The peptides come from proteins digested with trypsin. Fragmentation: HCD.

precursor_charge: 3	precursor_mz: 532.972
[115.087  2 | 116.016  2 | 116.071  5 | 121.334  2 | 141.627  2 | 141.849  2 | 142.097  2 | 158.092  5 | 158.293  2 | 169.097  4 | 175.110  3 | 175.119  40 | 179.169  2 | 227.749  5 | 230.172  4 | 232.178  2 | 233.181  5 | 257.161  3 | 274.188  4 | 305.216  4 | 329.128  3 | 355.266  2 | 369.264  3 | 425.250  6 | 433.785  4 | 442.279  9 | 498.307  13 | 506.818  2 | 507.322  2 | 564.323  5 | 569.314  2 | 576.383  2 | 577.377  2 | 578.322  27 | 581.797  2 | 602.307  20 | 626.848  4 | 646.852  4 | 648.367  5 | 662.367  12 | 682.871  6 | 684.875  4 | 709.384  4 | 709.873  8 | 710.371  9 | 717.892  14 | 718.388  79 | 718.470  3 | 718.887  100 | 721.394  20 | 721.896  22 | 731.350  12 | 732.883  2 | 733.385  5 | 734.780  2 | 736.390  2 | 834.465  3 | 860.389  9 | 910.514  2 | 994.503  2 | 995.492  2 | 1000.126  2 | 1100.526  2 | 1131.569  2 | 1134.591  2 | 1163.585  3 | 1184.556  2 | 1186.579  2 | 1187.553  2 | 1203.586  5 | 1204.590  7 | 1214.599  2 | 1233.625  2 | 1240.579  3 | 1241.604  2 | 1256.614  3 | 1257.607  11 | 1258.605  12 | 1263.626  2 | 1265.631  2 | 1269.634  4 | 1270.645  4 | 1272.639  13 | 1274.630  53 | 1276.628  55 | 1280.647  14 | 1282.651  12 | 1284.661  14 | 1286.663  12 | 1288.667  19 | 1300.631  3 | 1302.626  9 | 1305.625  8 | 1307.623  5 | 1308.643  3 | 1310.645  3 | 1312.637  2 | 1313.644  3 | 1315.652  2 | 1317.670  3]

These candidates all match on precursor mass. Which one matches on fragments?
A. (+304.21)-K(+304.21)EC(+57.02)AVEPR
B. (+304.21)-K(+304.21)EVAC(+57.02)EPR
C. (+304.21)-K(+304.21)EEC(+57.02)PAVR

(C)
How many b and y ions does each candidate match? 5 for A, 5 for B and 12 for C.

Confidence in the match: 99%
Identified fragments: 158.092 y1-NH3 | 175.119 y1 | 257.161 y2-NH3 | 274.188 y2 | 305.216 intact tag | 329.128 internal-C(+57.02)PA | 369.264 b1 2+ | 425.250 y4-NH3 | 433.785 b2 2+ | 442.279 y4 | 498.307 b3 2+ | 569.314 b4-H2O 2+ | 578.322 b4 2+ | 602.307 y5 | 626.848 b5 2+ | 662.367 b6 2+ | 731.350 y6 | 860.389 y7